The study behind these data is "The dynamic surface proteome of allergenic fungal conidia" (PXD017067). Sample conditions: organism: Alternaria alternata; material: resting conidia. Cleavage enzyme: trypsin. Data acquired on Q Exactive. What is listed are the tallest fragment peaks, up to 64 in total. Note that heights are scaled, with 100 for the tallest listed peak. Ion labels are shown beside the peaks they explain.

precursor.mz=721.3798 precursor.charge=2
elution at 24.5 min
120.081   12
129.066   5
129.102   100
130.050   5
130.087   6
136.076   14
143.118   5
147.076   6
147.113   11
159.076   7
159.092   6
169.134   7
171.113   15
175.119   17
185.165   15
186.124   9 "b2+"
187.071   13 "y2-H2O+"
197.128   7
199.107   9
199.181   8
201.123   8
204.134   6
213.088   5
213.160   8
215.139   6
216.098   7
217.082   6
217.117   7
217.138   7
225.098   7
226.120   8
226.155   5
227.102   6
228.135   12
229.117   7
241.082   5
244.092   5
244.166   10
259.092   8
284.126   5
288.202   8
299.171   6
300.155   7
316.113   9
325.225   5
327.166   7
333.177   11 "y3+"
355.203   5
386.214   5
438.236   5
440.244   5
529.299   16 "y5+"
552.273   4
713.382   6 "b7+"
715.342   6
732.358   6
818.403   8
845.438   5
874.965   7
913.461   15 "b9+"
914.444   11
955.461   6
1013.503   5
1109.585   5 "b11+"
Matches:
  KGILDADEAPVKDA (90%)
Chemical formula: C62H104N16O23
Calculated monoisotopic mass: 1440.7460 Da
Matched intensity: 13%
Cleavages seen: 4 of 13
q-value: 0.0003
Protein match: RPEL repeat protein (AA0117_g12515, A0A177E321)
Position in protein: 130-143
Neutral mass: 1440.745 Da
Order not shown by the fragments: K1-G2, I3-D7, E8-A9, P10-V11, K12-A14